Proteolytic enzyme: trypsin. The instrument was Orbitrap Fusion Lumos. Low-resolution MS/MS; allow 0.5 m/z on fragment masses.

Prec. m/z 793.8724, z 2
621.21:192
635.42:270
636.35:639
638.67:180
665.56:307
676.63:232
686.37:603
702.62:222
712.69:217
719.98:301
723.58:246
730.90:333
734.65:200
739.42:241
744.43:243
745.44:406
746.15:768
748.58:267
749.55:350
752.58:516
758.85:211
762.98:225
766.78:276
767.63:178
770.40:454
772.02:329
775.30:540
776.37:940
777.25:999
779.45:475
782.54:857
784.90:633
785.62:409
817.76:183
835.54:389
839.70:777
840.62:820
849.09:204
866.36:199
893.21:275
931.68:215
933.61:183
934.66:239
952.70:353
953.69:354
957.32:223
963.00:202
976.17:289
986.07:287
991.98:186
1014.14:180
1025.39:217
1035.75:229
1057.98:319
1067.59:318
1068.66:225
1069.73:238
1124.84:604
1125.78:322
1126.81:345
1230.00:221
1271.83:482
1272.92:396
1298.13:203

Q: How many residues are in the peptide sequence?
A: The peptide is 14 residues long.

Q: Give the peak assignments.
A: y5+ at 665.56, y6+ +S at 752.58, y7+ +S at 839.70, y8+ +I at 952.70, y9+ +D at 1067.59, y10+ +G at 1124.84, y11+ +F at 1271.83, b6+ at 635.42, b7+ +I at 748.58, b8+ +S at 835.54, b10+ +SF at 1069.73, y8-H2O+ at 934.66, precursor-H2O++ at 784.90, y9+ M+1 at 1068.66, y10+ M+1 at 1125.78, y11+ M+1 at 1272.92

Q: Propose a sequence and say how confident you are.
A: SEVFGDISSFLDDR
Est. probability: 99%